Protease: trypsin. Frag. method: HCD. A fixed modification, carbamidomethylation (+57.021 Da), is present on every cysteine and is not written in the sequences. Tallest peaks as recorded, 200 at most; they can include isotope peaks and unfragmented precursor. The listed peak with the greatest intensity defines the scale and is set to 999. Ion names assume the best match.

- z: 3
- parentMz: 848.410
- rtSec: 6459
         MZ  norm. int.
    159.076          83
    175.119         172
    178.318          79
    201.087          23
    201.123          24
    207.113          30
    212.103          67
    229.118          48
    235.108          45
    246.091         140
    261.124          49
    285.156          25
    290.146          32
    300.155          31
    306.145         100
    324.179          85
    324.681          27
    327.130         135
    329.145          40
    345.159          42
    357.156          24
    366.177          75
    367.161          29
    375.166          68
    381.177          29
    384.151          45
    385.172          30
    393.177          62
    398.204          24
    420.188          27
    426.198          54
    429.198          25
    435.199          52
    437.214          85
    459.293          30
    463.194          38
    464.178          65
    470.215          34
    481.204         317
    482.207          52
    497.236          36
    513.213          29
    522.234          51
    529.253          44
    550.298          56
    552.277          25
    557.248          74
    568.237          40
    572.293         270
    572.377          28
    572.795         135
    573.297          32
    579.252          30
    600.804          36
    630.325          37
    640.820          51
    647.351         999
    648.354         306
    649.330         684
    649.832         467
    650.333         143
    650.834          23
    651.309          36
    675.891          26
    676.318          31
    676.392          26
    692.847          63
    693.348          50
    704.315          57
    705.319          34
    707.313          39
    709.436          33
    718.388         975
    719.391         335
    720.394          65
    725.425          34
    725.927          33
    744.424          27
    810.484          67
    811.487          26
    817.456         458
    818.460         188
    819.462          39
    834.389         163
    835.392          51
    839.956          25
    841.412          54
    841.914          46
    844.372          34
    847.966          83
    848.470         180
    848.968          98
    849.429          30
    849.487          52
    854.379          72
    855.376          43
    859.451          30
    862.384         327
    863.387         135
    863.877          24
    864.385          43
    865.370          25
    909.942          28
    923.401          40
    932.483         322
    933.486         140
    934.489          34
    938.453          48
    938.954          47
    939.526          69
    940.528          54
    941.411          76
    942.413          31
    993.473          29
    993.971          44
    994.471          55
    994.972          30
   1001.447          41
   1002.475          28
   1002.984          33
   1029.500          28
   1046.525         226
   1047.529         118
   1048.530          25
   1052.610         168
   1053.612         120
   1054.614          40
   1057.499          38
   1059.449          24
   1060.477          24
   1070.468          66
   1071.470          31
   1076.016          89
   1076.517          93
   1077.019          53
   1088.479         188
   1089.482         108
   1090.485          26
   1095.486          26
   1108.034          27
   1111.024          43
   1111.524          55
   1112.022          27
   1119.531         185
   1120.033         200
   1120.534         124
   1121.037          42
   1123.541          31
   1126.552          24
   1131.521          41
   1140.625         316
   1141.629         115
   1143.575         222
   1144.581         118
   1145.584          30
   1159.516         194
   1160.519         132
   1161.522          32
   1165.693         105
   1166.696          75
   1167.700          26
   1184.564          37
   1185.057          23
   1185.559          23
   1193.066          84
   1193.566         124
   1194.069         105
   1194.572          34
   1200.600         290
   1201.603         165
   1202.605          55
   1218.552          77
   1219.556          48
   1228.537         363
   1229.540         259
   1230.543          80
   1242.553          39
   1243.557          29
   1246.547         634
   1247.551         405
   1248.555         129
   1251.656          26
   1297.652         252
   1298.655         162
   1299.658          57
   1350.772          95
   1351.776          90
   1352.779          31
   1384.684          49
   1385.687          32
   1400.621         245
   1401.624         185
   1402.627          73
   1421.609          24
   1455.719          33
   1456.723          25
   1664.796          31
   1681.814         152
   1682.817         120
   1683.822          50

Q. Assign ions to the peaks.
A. 175.119 [y(1)+], 290.146 [y(2)+], 437.214 [y(3)+], 550.298 [y(4)+], 647.351 [y(5)+], 324.179 [y(5)++], 718.388 [y(6)+], 817.456 [y(7)+], 932.483 [y(8)+], 1046.525 [y(9)+], 1143.575 [y(10)+], 572.293 [y(10)++], 1200.600 [y(11)+], 600.804 [y(11)++], 1297.652 [y(12)+], 649.330 [y(12)++], 1384.684 [y(13)+], 692.847 [y(13)++], 1455.719 [y(14)+], 1681.814 [y(16)+], 841.412 [y(16)++], 909.942 [y(17)++], 938.453 [y(18)++], 1002.475 [y(19)++], 1076.016 [y(20)++], 1119.531 [y(21)++], 1193.066 [y(22)++], 159.076 [b(2)+], 306.145 [b(3)+], 393.177 [b(4)+], 862.384 [b(8)+], 1088.479 [b(10)+], 1159.516 [b(11)+], 1246.547 [b(12)+], 1400.621 [b(14)+], 863.877 [b(17)++], 420.188 [y(3)-NH3+], 630.325 [y(5)-NH3+], 1029.500 [y(9)-NH3+], 1126.552 [y(10)-NH3+], 640.820 [y(12)-NH3++], 1664.796 [y(16)-NH3+], 993.473 [y(19)-H2O++], 993.971 [y(19)-NH3++], 1111.024 [y(21)-NH3++], 1184.564 [y(22)-NH3++], 375.166 [b(4)-H2O+], 522.234 [b(5)-H2O+], 707.313 [b(7)-H2O+], 844.372 [b(8)-H2O+], 1070.468 [b(10)-H2O+], 1228.537 [b(12)-H2O+], 834.389 [a(8)+], 1131.521 [a(11)+], 1218.552 [a(12)+], 201.087 [internal EA], 207.113 [internal FS-CO], 212.103 [internal PN], 235.108 [internal FS], 327.130 [internal PND], 329.145 [internal NDV], 366.177 [internal PGPN], 384.151 [internal GPND], 385.172 [internal PEAS], 426.198 [internal PNDV], 435.199 [internal HPEA], 470.215 [internal FQGH], 481.204 [internal PGPND], 497.236 [internal PNDVA], 324.681 [y(5)++ 13C], 482.207 [internal PGPND 13C], 572.795 [y(10)++ 13C], 573.297 [y(10)++ 13C2], 648.354 [y(5)+ 13C], 649.832 [y(12)++ 13C], 650.333 [y(12)++ 13C2], 650.834 [y(12)++ 13C3], 693.348 [y(13)++ 13C], 719.391 [y(6)+ 13C], 720.394 [y(6)+ 13C2], 818.460 [y(7)+ 13C], 819.462 [y(7)+ 13C2], 835.392 [a(8)+ 13C], 841.914 [y(16)++ 13C], 863.387 [b(8)+ 13C], 864.385 [b(17)++ 13C], 933.486 [y(8)+ 13C], 934.489 [y(8)+ 13C2], 938.954 [y(18)++ 13C], 994.471 [y(19)-NH3++ 13C], 994.972 [y(19)-NH3++ 13C2], 1002.984 [y(19)++ 13C], 1047.529 [y(9)+ 13C], 1048.530 [y(9)+ 13C2], 1071.470 [b(10)-H2O+ 13C], 1076.517 [y(20)++ 13C], 1077.019 [y(20)++ 13C2], 1089.482 [b(10)+ 13C], 1090.485 [b(10)+ 13C2], 1111.524 [y(21)-NH3++ 13C], 1112.022 [y(21)-NH3++ 13C2], 1120.033 [y(21)++ 13C], 1120.534 [y(21)++ 13C2], 1121.037 [y(21)++ 13C3], 1144.581 [y(10)+ 13C], 1145.584 [y(10)+ 13C2], 1160.519 [b(11)+ 13C], 1161.522 [b(11)+ 13C2], 1185.057 [y(22)-NH3++ 13C], 1185.559 [y(22)-NH3++ 13C2], 1193.566 [y(22)++ 13C], 1194.069 [y(22)++ 13C2], 1194.572 [y(22)++ 13C3], 1201.603 [y(11)+ 13C], 1202.605 [y(11)+ 13C2], 1219.556 [a(12)+ 13C], 1229.540 [b(12)-H2O+ 13C], 1230.543 [b(12)-H2O+ 13C2], 1247.551 [b(12)+ 13C], 1248.555 [b(12)+ 13C2], 1298.655 [y(12)+ 13C], 1299.658 [y(12)+ 13C2], 1385.687 [y(13)+ 13C], 1401.624 [b(14)+ 13C], 1402.627 [b(14)+ 13C2], 1456.723 [y(14)+ 13C], 1682.817 [y(16)+ 13C], 1683.822 [y(16)+ 13C2]

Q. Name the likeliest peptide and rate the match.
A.
* SAFSFQGHPEASPGPNDVAPLFDR | 0.90

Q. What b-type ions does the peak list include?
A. b2, b3, b4, b8, b10, b11, b12, b14 and b17.

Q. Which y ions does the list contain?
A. y1, y2, y3, y4, y5, y6, y7, y8, y9, y10, y11, y12, y13, y14, y16, y17, y18, y19, y20, y21 and y22.